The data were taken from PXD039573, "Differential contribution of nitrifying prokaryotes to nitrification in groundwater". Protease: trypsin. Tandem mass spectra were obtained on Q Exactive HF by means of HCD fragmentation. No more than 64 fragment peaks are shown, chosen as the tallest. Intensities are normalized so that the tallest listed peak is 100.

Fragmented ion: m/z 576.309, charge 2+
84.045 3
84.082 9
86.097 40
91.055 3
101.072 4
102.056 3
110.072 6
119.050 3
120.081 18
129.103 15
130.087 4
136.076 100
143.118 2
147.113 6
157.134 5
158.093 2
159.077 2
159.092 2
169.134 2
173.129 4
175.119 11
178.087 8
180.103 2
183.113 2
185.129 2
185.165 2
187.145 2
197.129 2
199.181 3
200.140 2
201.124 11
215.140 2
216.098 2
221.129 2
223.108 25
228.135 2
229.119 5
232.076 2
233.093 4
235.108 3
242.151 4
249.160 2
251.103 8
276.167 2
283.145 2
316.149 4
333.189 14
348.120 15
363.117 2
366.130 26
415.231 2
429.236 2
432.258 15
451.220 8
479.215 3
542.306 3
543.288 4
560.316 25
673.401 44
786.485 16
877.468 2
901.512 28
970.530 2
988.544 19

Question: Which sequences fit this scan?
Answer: YSDILQVGTR (confidence 99%)

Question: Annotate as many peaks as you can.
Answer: 84.05 [immonium Q-NH3]; 86.10 [immonium L/I]; 101.07 [immonium Q]; 136.08 [immonium Y]; 158.09 [y1-NH3]; 159.08 [int(GT)]; 175.12 [y1]; 200.14 [int(QV-CO)]; 201.12 [int(DI-CO)]; 223.11 [a2]; 228.14 [int(QV)]; 229.12 [int(DI)]; 233.09 [b2-H2O]; 242.15 [int(LQ)]; 251.10 [b2]; 276.17 [y2]; 316.15 [int(SDI)]; 333.19 [y3]; 348.12 [b3-H2O]; 366.13 [b3]; 415.23 [y4-NH3]; 429.24 [int(SDIL)]; 432.26 [y4]; 451.22 [a4]; 479.22 [b4]; 542.31 [y5-H2O]; 543.29 [y5-NH3]; 560.32 [y5]; 673.40 [y6]; 786.49 [y7]; 901.51 [y8]; 970.53 [y9-H2O]; 988.54 [y9]